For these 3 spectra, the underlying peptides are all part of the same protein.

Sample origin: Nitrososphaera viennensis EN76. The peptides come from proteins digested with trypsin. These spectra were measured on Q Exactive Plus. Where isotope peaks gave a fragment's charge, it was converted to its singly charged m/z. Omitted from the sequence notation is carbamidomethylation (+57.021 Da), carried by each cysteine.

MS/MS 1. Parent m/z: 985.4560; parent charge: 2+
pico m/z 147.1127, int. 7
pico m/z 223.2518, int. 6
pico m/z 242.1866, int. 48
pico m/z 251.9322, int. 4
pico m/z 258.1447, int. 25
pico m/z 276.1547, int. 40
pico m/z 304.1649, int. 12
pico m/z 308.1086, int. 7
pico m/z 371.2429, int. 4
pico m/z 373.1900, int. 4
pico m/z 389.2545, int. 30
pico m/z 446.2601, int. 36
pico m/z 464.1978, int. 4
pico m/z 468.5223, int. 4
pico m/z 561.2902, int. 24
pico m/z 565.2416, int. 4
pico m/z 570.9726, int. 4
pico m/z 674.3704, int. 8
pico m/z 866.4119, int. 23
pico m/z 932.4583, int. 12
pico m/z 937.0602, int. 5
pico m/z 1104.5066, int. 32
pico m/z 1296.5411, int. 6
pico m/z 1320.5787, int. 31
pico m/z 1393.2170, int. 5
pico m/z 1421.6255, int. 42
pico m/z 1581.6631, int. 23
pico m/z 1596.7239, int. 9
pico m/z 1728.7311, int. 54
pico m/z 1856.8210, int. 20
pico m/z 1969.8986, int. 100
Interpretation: IKFCTTDGDEEIDAVEK [very strong]
Peaks accounted for: y1+ 147.1127; b2+ 242.1866; y2-H2O+ 258.1447; y2+ 276.1547; int FC 308.1086; b3-H2O+ 371.2429; b3+ 389.2545; y4+ 446.2601; y5+ 561.2902; y6+ 674.3704; b7+ 866.4119; y8+ 932.4583; y10+ 1104.5066; b11+ 1296.5411; y12+ 1320.5787; y13+ 1421.6255; y14+ 1581.6631; y15+ 1728.7311; y16+ 1856.8210; prec+ 1969.8986

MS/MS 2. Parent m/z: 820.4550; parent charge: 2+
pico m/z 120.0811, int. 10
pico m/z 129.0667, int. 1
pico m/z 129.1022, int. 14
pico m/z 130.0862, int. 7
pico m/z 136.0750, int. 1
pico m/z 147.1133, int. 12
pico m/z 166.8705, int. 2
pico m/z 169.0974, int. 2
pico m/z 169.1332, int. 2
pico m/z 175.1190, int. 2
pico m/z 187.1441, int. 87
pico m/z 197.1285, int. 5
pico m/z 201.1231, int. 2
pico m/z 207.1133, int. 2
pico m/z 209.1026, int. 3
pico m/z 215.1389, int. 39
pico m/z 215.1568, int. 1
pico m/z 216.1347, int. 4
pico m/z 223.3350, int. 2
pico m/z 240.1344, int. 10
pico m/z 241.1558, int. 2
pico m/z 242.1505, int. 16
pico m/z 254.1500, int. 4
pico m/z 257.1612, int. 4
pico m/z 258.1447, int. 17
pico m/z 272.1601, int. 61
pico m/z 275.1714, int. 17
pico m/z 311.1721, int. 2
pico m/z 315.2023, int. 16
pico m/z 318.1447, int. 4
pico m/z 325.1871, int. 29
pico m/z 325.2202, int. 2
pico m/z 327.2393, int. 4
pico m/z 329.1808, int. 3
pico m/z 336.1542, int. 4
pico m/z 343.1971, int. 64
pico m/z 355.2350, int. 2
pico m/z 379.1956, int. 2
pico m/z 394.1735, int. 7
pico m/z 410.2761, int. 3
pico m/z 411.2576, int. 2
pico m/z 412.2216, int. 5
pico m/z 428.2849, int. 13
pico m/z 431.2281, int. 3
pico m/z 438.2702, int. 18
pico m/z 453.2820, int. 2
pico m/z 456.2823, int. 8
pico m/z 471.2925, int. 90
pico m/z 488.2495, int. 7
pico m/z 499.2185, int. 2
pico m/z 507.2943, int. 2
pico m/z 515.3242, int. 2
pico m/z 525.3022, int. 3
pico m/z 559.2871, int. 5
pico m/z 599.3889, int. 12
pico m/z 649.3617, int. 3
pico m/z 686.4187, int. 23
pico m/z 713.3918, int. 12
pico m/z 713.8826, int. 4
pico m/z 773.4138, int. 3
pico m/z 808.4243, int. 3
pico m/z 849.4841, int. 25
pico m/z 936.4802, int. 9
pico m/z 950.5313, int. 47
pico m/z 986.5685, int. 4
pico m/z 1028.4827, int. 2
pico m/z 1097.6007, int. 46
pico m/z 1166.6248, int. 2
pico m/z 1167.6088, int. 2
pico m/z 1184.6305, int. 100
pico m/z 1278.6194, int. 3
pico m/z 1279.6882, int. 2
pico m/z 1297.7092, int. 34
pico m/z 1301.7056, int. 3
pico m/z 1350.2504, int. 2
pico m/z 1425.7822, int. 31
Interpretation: TLGALSFTYSKPVQK [very strong]
Peaks accounted for: immonium F 120.0811; int GA 129.0667; y1-H2O+ 129.1022; y1-NH3+ 130.0862; immonium Y 136.0750; y1+ 147.1133; a2+ 187.1441; b2-H2O+ 197.1285; int LS 201.1231; b2+ 215.1389; int SK 216.1347; int LGA 242.1505; b3-H2O+ 254.1500; y2-H2O+ 257.1612; y2-NH3+ 258.1447; b3+ 272.1601; y2+ 275.1714; a4+ 315.2023; int SFT-H2O 318.1447; b4-H2O+ 325.1871; int GALS 329.1808; int SFT 336.1542; b4+ 343.1971; int LGAL 355.2350; int YSK 379.1956; a5+ 428.2849; b5-H2O+ 438.2702; y4-H2O+ 453.2820; b5+ 456.2823; y4+ 471.2925; int SFTY 499.2185; b6-H2O+ 525.3022; y5+ 599.3889; y11++ 649.3617; y6+ 686.4187; y13++ 713.3918; b8-H2O+ 773.4138; y7+ 849.4841; b9-H2O+ 936.4802; y8+ 950.5313; y9+ 1097.6007; y10-H2O+ 1166.6248; y10-NH3+ 1167.6088; y10+ 1184.6305; y11+ 1297.7092; y13+ 1425.7822

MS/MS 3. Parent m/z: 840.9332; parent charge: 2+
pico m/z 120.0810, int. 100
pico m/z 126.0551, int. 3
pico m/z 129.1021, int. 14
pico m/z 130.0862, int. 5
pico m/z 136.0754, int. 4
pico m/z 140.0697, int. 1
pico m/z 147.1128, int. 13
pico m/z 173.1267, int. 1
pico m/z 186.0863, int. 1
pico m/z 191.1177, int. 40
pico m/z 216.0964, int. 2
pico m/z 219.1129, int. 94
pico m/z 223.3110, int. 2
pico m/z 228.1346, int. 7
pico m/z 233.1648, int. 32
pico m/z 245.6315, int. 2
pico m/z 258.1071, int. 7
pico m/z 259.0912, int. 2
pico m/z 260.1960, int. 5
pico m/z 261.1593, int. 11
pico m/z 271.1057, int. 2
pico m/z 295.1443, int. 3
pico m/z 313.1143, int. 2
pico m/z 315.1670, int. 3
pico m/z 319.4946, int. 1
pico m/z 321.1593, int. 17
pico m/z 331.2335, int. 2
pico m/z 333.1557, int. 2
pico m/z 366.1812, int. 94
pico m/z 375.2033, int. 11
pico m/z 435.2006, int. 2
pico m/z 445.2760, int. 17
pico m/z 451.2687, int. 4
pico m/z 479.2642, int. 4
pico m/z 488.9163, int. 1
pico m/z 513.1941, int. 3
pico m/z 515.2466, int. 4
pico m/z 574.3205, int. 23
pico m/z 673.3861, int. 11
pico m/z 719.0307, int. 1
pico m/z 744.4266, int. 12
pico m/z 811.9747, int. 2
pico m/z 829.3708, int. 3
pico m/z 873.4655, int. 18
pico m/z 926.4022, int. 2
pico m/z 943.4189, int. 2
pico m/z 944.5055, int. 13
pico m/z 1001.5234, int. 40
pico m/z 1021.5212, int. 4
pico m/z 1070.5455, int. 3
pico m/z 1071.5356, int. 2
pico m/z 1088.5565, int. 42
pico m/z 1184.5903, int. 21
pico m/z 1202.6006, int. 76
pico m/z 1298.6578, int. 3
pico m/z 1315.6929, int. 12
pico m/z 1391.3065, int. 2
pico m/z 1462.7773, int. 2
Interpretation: AFFINSGAEAVENAIK [very strong]
Peaks accounted for: immonium F 120.0810; y1-H2O+ 129.1021; y1-NH3+ 130.0862; y1+ 147.1128; int NA 186.0863; a2+ 191.1177; int SGA 216.0964; b2+ 219.1129; int IN 228.1346; int FI-CO 233.1648; int GAE 258.1071; y2+ 260.1960; int FI 261.1593; int FF 295.1443; int INS 315.1670; y3+ 331.2335; b3+ 366.1812; int FIN 375.2033; y4+ 445.2760; a4+ 451.2687; b4+ 479.2642; y5+ 574.3205; y6+ 673.3861; y7+ 744.4266; y8+ 873.4655; y9+ 944.5055; y10+ 1001.5234; y11-H2O+ 1070.5455; y11-NH3+ 1071.5356; y11+ 1088.5565; y12-H2O+ 1184.5903; y12+ 1202.6006; y13-NH3+ 1298.6578; y13+ 1315.6929

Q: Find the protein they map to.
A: Acetylornithine aminotransferase (argD2, A0A060HFM6).

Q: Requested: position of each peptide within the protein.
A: AFFINSGAEAVENAIK (114-129), TLGALSFTYSKPVQK (156-170), IKFCTTDGDEEIDAVEK (181-197).

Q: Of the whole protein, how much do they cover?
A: Covered residues: 48/410 (12%).